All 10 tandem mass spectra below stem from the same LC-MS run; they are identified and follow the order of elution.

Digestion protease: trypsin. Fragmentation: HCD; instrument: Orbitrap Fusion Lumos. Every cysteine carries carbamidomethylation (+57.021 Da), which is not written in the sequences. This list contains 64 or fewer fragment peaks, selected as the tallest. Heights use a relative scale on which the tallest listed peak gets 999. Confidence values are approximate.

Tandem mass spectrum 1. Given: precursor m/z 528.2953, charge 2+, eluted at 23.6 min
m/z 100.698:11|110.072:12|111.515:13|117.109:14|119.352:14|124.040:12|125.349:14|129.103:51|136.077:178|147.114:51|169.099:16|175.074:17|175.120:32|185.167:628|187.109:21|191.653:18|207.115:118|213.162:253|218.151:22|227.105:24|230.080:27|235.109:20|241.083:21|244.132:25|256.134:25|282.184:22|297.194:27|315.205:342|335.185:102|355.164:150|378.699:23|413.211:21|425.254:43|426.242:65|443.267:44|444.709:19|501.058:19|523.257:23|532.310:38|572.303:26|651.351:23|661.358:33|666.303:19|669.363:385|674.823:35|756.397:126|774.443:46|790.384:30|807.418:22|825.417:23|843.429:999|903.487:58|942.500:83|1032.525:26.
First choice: LVSSPEQPAK
Est. probability: 0.99
Precursor error: +9.6 ppm
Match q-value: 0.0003
Ions assigned: 129.103 y1-H2O | 147.114 y1 | 169.099 PA internal | 175.074 SS internal | 185.167 a2 | 187.109 VS internal | 213.162 b2 | 218.151 y2 | 227.105 PE internal | 282.184 b3-H2O | 297.194 y3-H2O | 315.205 y3 | 335.185 y6^2+ | 355.164 PEQ internal | 378.699 y7^2+ | 413.211 y8-H2O^2+ | 425.254 y4-H2O | 426.242 y4-NH3 | 443.267 y4 | 523.257 PEQPA internal | 572.303 y5 | 651.351 y6-H2O | 669.363 y6 | 756.397 y7 | 825.417 y8-H2O | 843.429 y8 | 942.500 y9

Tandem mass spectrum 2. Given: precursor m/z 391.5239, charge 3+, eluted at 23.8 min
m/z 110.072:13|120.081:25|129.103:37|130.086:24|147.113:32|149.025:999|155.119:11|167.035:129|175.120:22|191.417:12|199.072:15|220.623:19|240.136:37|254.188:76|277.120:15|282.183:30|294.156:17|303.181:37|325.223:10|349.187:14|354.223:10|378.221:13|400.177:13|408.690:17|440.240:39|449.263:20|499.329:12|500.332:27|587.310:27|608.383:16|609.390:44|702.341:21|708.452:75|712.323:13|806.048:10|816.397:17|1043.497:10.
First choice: NEINDFHQR
Est. probability: 0.90
Precursor error: +10.9 ppm
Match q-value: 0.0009
Ions assigned: 110.072 imm(H) | 120.081 imm(F) | 175.120 y1 | 220.623 y3^2+ | 294.156 y4^2+ | 303.181 y2 | 400.177 y6-NH3^2+ | 408.690 y6^2+ | 440.240 y3 | 587.310 y4 | 702.341 y5

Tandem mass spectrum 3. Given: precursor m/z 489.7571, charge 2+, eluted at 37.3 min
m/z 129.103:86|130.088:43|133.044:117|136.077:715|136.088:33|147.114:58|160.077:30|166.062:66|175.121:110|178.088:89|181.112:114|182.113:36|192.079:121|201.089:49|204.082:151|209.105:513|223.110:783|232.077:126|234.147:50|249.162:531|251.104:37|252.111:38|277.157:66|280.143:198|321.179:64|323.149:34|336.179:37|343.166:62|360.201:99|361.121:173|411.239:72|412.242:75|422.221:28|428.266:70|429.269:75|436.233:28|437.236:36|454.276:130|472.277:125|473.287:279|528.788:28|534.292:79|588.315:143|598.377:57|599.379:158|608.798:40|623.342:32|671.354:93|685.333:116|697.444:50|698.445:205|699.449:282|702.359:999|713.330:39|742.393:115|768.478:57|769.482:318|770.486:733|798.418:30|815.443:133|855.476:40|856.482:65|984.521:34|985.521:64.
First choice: YINDLANR
Est. probability: 0.99
Precursor error: +6.7 ppm
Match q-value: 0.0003
Ions assigned: 136.077 imm(Y) | 175.121 y1 | 249.162 a2 | 277.157 b2 | 343.166 y6-NH3^2+ | 360.201 y3 | 473.287 y4 | 588.315 y5 | 685.333 y6-NH3 | 702.359 y6 | 798.418 y7-NH3 | 815.443 y7
Probably co-isolated: SYCAEIAHNVSSK [z=3] - 147.114 y1 | 234.147 y2 | 251.104 b2 | 321.179 y3 | 534.292 y5 | 671.354 y6 | 742.393 y7 | 855.476 y8 | 984.521 y9

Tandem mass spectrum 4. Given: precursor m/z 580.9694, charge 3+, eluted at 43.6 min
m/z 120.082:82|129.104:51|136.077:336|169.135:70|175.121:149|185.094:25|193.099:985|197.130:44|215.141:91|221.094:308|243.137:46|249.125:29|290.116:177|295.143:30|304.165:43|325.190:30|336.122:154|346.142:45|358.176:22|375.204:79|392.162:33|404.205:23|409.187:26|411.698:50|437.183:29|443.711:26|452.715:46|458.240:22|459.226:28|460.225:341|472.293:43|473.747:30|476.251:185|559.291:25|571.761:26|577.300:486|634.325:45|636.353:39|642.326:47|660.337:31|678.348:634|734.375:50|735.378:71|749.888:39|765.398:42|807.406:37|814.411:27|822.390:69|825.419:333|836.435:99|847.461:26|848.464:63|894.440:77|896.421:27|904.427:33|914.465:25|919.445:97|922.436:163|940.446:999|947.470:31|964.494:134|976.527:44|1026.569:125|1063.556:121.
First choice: IENDDKPENTLTVPR
Est. probability: 0.90
Precursor error: +10.0 ppm
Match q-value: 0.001
Ions assigned: 175.121 y1 | 215.141 a2 | 243.137 b2 | 472.293 y4 | 749.888 y13^2+ | 814.411 y14^2+ | 1026.569 y9

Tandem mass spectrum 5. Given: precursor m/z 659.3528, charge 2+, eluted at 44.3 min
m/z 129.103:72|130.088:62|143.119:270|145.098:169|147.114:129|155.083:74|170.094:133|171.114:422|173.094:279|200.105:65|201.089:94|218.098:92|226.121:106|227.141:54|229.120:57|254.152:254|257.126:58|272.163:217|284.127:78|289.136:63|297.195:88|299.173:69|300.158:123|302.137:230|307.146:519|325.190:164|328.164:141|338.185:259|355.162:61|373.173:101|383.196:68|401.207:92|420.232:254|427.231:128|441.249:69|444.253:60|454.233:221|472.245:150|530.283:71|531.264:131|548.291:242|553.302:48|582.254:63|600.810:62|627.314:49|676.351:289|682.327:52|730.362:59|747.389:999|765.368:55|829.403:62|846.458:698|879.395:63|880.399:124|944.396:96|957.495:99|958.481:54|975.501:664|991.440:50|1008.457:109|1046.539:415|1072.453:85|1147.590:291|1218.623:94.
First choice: VATAEVAQQICK
Est. probability: 0.99
Precursor error: +11.5 ppm
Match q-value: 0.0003
Ions assigned: 129.103 y1-H2O | 130.088 y1-NH3 | 143.119 a2 | 145.098 AT-CO internal | 147.114 y1 | 155.083 AT-H2O internal | 171.114 b2 | 173.094 AT internal | 200.105 AQ internal | 201.089 AE internal | 229.120 EV internal | 254.152 b3-H2O | 257.126 QQ internal | 272.163 b3 | 284.127 TAE-H2O internal | 289.136 y2-H2O | 299.173 VAQ internal | 300.158 AEV internal | 302.137 TAE internal | 307.146 y2 | 325.190 b4-H2O | 328.164 AQQ internal | 373.173 ATAE internal | 401.207 TAEV internal | 420.232 y3 | 427.231 VAQQ internal | 441.249 AQQI internal | 444.253 a5 | 454.233 b5-H2O | 472.245 b5 | 530.283 y4-H2O | 531.264 y4-NH3 | 548.291 y4 | 553.302 b6-H2O | 600.810 y11-H2O^2+ | 676.351 y5 | 730.362 y6-NH3 | 747.389 y6 | 846.458 y7 | 957.495 y8-H2O | 958.481 y8-NH3 | 975.501 y8 | 1046.539 y9 | 1147.590 y10 | 1218.623 y11

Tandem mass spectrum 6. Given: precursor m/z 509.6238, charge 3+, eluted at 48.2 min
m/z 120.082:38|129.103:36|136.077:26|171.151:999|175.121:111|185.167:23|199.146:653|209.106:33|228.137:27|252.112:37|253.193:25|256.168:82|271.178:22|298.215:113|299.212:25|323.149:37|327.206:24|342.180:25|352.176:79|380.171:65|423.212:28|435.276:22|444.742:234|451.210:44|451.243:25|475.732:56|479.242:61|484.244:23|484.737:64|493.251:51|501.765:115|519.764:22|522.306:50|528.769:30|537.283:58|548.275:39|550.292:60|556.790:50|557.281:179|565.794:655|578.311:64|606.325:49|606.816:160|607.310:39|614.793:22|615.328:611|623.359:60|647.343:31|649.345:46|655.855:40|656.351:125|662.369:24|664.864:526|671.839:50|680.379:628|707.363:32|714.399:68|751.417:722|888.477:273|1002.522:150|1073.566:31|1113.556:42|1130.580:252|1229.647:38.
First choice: VVVVGANHAGTSFIR
Est. probability: 0.99
Precursor error: +8.5 ppm
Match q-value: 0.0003
Ions assigned: 120.082 imm(F) | 171.151 a2 | 175.121 y1 | 199.146 b2 | 209.106 HA internal | 228.137 VGA internal | 252.112 NH internal | 256.168 VVG internal | 271.178 y2-NH3 | 298.215 b3 | 323.149 ANH internal | 327.206 VVGA internal | 342.180 VGAN internal | 380.171 GANH internal | 435.276 y3 | 444.742 y8^2+ | 493.251 y9-NH3^2+ | 501.765 y9^2+ | 522.306 y4 | 528.769 y10-NH3^2+ | 537.283 y10^2+ | 556.790 y11-H2O^2+ | 557.281 y11-NH3^2+ | 565.794 y11^2+ | 606.325 y5-NH3 | 606.816 y12-NH3^2+ | 615.328 y12^2+ | 623.359 y5 | 655.855 y13-H2O^2+ | 656.351 y13-NH3^2+ | 662.369 y6-H2O | 664.864 y13^2+ | 680.379 y6 | 714.399 y14^2+ | 751.417 y7 | 888.477 y8 | 1002.522 y9 | 1073.566 y10 | 1113.556 y11-NH3 | 1130.580 y11 | 1229.647 y12

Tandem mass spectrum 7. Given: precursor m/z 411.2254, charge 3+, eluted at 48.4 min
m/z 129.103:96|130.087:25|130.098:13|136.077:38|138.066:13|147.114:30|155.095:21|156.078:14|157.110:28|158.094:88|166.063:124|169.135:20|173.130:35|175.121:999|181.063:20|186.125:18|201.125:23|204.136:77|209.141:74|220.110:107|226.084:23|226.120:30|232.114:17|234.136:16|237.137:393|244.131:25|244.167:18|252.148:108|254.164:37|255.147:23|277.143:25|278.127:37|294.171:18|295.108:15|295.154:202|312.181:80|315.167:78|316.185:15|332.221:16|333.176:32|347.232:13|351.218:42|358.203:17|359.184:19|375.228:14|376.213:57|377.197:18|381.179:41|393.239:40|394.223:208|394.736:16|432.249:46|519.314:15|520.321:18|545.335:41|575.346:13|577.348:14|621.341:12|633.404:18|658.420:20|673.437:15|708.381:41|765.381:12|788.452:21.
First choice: ENSLDKLVEGK
Est. probability: 0.90
Precursor error: +7.1 ppm
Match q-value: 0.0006
Ions assigned: 129.103 y1-H2O | 130.087 y1-NH3 | 147.114 y1 | 186.125 y2-H2O | 204.136 y2 | 226.084 b2-H2O | 315.167 y3-H2O | 333.176 y3 | 394.736 y7^2+ | 432.249 y4 | 545.335 y5 | 673.437 y6 | 788.452 y7

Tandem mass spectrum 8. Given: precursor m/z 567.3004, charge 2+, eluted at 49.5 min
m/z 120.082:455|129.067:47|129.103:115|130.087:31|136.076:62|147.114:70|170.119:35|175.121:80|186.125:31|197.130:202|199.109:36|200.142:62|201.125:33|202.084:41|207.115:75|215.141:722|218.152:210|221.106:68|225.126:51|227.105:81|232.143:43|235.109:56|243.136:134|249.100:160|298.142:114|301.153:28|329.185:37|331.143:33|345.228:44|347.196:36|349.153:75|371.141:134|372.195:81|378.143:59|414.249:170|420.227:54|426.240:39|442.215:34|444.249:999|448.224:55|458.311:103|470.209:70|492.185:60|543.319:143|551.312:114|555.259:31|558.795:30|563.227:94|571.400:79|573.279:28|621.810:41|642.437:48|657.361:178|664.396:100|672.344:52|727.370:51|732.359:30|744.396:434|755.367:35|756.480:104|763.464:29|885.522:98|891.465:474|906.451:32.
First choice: EIFSNVPEAK
Est. probability: 0.99
Precursor error: +8.6 ppm
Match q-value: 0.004
Ions assigned: 120.082 imm(F) | 129.103 y1-H2O | 130.087 y1-NH3 | 147.114 y1 | 197.130 VP internal | 199.109 PE-CO internal | 200.142 y2-H2O | 201.125 y2-NH3 | 202.084 SN internal | 207.115 FS-CO internal | 215.141 a2 | 218.152 y2 | 225.126 b2-H2O | 227.105 PE internal | 235.109 FS internal | 243.136 b2 | 298.142 PEA internal | 301.153 SNV internal | 329.185 y6^2+ | 331.143 FSN-H2O internal | 347.196 y3 | 349.153 FSN internal | 372.195 b3-H2O | 426.240 y4-H2O | 444.249 y4 | 448.224 FSNV internal | 543.319 y5 | 657.361 y6 | 672.344 b6-H2O | 727.370 y7-NH3 | 744.396 y7 | 891.465 y8

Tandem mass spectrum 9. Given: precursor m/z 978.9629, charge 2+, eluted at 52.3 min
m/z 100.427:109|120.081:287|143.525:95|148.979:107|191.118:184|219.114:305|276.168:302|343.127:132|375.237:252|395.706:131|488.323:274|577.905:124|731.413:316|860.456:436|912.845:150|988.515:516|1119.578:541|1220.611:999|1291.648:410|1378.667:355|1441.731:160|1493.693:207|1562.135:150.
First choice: FATGSDSATMQENELVTR
Est. probability: 0.99
Precursor error: +11.1 ppm
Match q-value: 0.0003
Ions assigned: 120.081 imm(F) | 191.118 a2 | 219.114 b2 | 276.168 y2 | 375.237 y3 | 488.323 y4 | 731.413 y6 | 860.456 y7 | 988.515 y8 | 1119.578 y9 | 1220.611 y10 | 1291.648 y11 | 1378.667 y12 | 1493.693 y13

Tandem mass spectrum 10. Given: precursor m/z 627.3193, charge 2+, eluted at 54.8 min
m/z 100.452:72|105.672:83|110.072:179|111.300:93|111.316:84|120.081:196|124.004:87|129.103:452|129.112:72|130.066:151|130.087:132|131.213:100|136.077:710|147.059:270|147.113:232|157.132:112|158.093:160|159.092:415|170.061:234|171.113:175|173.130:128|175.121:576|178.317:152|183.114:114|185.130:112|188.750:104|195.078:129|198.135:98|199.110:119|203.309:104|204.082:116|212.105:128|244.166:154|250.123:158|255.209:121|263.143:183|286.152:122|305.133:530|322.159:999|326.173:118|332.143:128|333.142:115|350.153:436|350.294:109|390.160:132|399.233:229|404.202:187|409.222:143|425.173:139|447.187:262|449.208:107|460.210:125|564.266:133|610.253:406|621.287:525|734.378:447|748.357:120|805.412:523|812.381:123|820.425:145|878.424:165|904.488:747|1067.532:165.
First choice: WYVALGSSNEK
Est. probability: 0.99
Precursor error: +12.2 ppm
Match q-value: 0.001
Ions assigned: 129.103 y1-H2O | 130.087 y1-NH3 | 136.077 imm(Y) | 147.113 y1 | 159.092 imm(W) | 171.113 VA internal | 185.130 AL internal | 263.143 YV internal | 322.159 a2 | 332.143 b2-H2O | 350.153 b2 | 460.210 y4-NH3 | 564.266 y5 | 621.287 y6 | 734.378 y7 | 805.412 y8 | 904.488 y9 | 1067.532 y10